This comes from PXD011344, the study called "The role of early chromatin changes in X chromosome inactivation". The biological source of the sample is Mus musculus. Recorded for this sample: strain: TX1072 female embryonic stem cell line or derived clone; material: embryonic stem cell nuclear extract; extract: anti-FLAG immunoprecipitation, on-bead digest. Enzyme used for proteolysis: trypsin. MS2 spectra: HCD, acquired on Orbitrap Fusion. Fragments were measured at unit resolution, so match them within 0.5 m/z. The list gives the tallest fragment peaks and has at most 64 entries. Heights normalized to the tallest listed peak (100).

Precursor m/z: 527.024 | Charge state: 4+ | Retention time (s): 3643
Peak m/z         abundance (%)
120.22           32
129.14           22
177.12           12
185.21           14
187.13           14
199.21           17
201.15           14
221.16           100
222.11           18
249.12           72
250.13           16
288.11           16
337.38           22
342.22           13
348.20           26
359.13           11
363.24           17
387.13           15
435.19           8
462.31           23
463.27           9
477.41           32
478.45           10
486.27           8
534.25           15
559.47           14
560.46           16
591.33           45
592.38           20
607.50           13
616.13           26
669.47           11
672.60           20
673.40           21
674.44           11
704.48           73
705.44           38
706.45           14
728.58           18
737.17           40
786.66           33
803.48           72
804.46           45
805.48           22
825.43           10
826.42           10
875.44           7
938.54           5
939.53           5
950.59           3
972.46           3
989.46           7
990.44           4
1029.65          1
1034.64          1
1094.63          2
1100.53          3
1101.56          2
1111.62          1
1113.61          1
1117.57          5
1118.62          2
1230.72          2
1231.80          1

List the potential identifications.
FGDDVVEIIKDSNPVDKSK, confident

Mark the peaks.
y13 2+ at 737.17; y14 2+ at 786.66; y4 at 477.41; imm(F) at 120.22; y11 2+ or b11 2+ at 616.13; y6 2+ at 337.38; y1-H2O at 129.14; y6 at 673.40; y12 2+ at 672.60; b5 at 534.25; b2-H2O at 187.13; a2 at 177.12; y6 isotope at 674.44; y4 isotope at 478.45; b4 at 435.19; y9 at 989.46; b8 at 875.44; y10 at 1117.57; y9 isotope at 990.44; y9-NH3 at 972.46; y10-NH3 at 1100.53; y10 isotope at 1118.62; y10-NH3 isotope at 1101.56; y11 at 1230.72

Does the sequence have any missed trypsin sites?
The missed-cleavage count is 2, with no cut after K10 and K17.

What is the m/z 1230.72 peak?
The ion y11 gives the peak at m/z 1230.72; it corresponds to the last 11 residues (IKDSNPVDKSK), charge 1+.

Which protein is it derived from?
Dedicator of cytokinesis protein 6 (Dock6, Q8VDR9), residues 1827 to 1845 (other genes whose proteins hold it: 1).